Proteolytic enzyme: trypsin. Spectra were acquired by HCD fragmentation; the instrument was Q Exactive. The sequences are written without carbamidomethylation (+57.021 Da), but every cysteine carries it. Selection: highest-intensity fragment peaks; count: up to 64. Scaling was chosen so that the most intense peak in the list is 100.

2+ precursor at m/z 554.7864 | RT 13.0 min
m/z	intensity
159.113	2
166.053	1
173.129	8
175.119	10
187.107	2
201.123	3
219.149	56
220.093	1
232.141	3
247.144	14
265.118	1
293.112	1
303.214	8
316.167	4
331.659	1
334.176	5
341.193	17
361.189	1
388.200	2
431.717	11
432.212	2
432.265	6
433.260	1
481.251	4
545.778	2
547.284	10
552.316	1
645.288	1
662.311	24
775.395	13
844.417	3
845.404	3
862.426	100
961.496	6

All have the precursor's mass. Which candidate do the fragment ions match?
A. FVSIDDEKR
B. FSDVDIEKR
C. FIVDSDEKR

Choose A, FVSIDDEKR. Matching b and y ions: 13 for A, 5 for B and 6 for C.

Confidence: very high, 99%
Interpreted peaks: y7 at 862.426; a2 at 219.149; y5 at 662.311; b2 at 247.144; y6 at 775.395; y7^2 at 431.717; y1 at 175.119; y4 at 547.284; y2 at 303.214; internal SI-CO at 173.129; y8 at 961.496; b3 at 334.176; b3-H2O at 316.167; y8^2 at 481.251; y7-NH3 at 845.404; internal SI at 201.123; y7-H2O at 844.417; y6^2 at 388.200; internal VS at 187.107; internal VS-CO at 159.113; prec-H2O^2 at 545.778; y5^2 at 331.659; y5-NH3 at 645.288